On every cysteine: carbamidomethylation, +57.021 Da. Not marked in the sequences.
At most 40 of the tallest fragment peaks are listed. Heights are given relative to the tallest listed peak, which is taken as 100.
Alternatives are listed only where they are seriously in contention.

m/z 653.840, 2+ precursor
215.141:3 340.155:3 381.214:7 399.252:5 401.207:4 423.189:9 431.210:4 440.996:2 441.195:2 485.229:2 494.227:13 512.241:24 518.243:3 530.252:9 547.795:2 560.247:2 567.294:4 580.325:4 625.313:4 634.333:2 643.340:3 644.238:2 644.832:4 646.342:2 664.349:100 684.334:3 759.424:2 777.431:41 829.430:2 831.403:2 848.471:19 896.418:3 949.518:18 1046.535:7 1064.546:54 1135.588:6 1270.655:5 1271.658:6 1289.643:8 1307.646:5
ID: EIN[Deamidated]TALPWFSK
Probability correct: 0.99
Competing matches: none in contention
Mods: deamidation on N3
Chemical formula: C62H91N13O18
Calculated monoisotopic mass: 1305.6605 Da
Backbone bonds with an ion: 7 of 10
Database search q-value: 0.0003
Labelled peaks: 381.214 -> y3 +FSK | 567.294 -> y4 +W | 664.349 -> y5 +P | 777.431 -> y6 +L | 848.471 -> y7 +A | 949.518 -> y8 +T | 1064.546 -> y9 +N[Deamidated] | 530.252 -> b5 | 643.340 -> b6 +L | 646.342 -> y5-H2O | 759.424 -> y6-H2O | 1046.535 -> y9-H2O | 340.155 -> b3-H2O | 441.195 -> b4-H2O | 512.241 -> b5-H2O | 625.313 -> b6-H2O | 215.141 -> a2 | 644.832 -> prec-H2O++ | 401.207 -> int(IN[Deamidated]TA) | 431.210 -> int(PWF) | 518.243 -> int(PWFS)

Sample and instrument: Organism: Phytophthora nicotianae. Sample conditions: material: zoospore flagella membrane fraction; time: zoospore stage; medium: V8 liquid medium, then 2% water agar for 7 days, zoospores released in water; extract: membrane-enriched (Mem-PER), SDS-PAGE gel band in-gel tryptic digest. Digestion: trypsin. Instrument for these spectra: timsTOF Pro.